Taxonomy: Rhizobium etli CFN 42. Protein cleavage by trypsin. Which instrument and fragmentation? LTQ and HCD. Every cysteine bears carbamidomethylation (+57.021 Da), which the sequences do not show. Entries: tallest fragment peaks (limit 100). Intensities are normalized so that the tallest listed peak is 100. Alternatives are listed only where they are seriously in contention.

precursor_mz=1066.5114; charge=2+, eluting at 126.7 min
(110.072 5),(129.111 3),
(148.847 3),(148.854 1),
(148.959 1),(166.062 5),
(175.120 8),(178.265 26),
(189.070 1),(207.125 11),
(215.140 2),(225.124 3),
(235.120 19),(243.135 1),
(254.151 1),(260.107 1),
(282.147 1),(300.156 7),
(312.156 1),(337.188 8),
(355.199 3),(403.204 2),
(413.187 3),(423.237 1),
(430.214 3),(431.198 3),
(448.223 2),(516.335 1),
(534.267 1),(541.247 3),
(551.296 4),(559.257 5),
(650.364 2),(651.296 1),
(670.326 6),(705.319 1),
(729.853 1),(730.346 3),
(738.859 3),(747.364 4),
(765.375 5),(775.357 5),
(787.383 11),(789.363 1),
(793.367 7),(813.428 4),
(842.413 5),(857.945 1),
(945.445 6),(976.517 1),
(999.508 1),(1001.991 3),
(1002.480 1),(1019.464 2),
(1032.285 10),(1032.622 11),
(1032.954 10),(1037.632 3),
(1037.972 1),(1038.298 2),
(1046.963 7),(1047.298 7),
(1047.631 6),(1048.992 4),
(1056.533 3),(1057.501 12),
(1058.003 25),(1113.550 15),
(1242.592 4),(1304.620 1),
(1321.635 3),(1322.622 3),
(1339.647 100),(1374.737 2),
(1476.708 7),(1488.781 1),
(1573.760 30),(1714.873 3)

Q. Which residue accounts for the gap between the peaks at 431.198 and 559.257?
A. The gap is 128.059, which matches glutamine (Q), residue mass 128.059.

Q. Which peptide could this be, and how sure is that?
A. ELGMQPHPEGGWYVQTFR (prob. 99%)

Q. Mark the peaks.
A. 110.072 = imm H | 175.120 = y1 | 189.070 = internal GM | 207.125 = internal PH-CO | 215.140 = a2 | 225.124 = b2-H2O | 235.120 = internal PH | 243.135 = b2 | 260.107 = internal MQ | 282.147 = b3-H2O | 300.156 = b3 | 403.204 = a4 | 413.187 = b4-H2O | 423.237 = y3 | 430.214 = internal LGMQ | 431.198 = b4 | 534.267 = y4-NH3 | 541.247 = b5-H2O | 551.296 = y4 | 559.257 = b5 | 650.364 = y5 | 651.296 = b12-H2O++ | 670.326 = y11++ | 729.853 = y12-H2O++ | 730.346 = y12-NH3++ | 738.859 = y12++ | 765.375 = a7 | 775.357 = b7-H2O | 787.383 = y13++ | 793.367 = b7 | 813.428 = y6 | 842.413 = y14-H2O++ | 945.445 = y16++ | 999.508 = y7 | 1001.991 = y17++ | 1019.464 = b9 | 1056.533 = y8 | 1057.501 = prec-H2O++ | 1058.003 = prec-NH3++ | 1113.550 = y9 | 1242.592 = y10 | 1321.635 = y11-H2O | 1322.622 = y11-NH3 | 1339.647 = y11 | 1476.708 = y12 | 1573.760 = y13

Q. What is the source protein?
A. Hypothetical conserved protein (RHE_CH03813, Q2K3M5), residues 9 to 26.